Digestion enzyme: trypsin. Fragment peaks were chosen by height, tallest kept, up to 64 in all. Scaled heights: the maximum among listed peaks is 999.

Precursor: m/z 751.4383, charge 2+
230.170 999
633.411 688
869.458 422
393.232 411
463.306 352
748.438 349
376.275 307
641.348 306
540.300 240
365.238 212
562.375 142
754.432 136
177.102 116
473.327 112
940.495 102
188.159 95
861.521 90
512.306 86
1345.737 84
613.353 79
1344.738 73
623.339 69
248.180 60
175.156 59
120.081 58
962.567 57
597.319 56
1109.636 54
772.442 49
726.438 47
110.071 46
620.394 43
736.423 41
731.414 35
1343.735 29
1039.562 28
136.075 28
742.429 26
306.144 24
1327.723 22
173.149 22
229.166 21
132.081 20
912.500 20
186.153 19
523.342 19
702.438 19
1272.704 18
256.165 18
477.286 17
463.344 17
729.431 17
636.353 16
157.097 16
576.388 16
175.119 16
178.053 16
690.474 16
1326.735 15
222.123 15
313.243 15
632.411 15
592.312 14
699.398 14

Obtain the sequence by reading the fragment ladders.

The precursor m/z of 751.4383 at charge 2+ translates to a neutral mass of 1500.862 Da.

y ladder from the C-terminus, baseline water + proton = 19.018:
y1 376.275: +357.257 = K(+229.16)
y2 463.306: +87.031 = S
y3 562.375: +99.069 = V
y4 633.411: +71.036 = A
y5 748.438: +115.027 = maybe D
y6 861.521: +113.083 = L/I
y7 962.567: +101.046 = T
y8 1109.636: +147.069 = F
Gap between the last y ion and the whole peptide (MH+): 392.23 = Y with the terminal +229.16

The b-ion series, read from the N-terminus, with a start of 1.007 (one proton):
b1 393.232: +392.225 = Y with the terminal +229.16
b2 540.300: +147.068 = F
b3 641.348: +101.048 = T
b4 754.432: +113.084 = L/I
b5 869.458: +115.026 = maybe D
b6 940.495: +71.037 = A
b7 1039.562: +99.067 = V
Subtract the last b ion from the whole peptide (MH+, less water): 444.30 = a gap consistent with K(+229.16) + S

Reading, N- to C-terminus: (+229.16)-YFTL{115.026}AVSK(+229.16) (unresolved stretches are given as masses). Leu and Ile weigh the same, so both are written L.

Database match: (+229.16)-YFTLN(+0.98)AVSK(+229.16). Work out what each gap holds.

115.026 = N(+0.98) (calculated 115.027)
Total: 1500.859 Da calculated, 1500.862 Da from the precursor.

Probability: 99%
What each peak is: y1 (376.275), y2 (463.306), y3 (562.375), y4 (633.411), y5 (748.438), y6 (861.521), y7 (962.567), y8 (1109.636), b1 (393.232), b2 (540.300), b3 (641.348), b4 (754.432), b5 (869.458), b6 (940.495), b7 (1039.562), y5-NH3 (731.414), b3-H2O (623.339), b4-H2O (736.423), a1 (365.238), a2 (512.306), a3 (613.353), a4 (726.438), a6 (912.500), p-H2O++ (742.429), Imm-F (120.081), Imm-Y (136.075), whole tag (230.170)